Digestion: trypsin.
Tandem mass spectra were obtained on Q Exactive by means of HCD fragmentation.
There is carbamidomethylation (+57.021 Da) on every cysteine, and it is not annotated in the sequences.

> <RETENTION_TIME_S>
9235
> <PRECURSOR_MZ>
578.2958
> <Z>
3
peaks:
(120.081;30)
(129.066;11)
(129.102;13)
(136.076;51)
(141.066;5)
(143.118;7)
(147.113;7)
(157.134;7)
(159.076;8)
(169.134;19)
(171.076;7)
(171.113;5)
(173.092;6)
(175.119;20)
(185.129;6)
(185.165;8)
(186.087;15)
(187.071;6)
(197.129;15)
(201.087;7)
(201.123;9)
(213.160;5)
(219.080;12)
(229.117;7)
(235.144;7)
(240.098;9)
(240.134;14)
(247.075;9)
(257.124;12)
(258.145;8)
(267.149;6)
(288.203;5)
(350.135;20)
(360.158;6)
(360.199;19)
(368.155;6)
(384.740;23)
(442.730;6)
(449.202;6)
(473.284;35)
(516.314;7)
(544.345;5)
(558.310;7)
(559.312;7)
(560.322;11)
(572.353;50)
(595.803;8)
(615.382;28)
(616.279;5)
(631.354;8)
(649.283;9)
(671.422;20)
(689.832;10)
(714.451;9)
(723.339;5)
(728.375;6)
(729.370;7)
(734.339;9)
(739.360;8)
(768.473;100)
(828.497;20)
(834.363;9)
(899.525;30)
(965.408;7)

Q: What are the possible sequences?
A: ADYVEAGQMPVVLANR
ID confidence: high
Lower-ranked matches: none

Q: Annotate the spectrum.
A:
175.119,y1
360.199,y3
473.284,y4
572.353,y5
671.422,y6
768.473,y7
384.740,y7^2
187.071,b2
350.135,b3
449.202,b4
649.283,b6
834.363,b8
965.408,b9
159.076,a2
129.066,int AG
157.134,int LA-CO
169.134,int PV-CO
173.092,int EA-CO
185.129,int LA
185.165,int VL-CO
186.087,int GQ
197.129,int PV
201.087,int EA
201.123,int VE-CO
213.160,int VL
229.117,int VE
257.124,int AGQ
136.076,imm. Y

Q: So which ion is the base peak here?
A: m/z 768.473 is assigned as y7, that is, the last 7 residues (PVVLANR), charge 1+.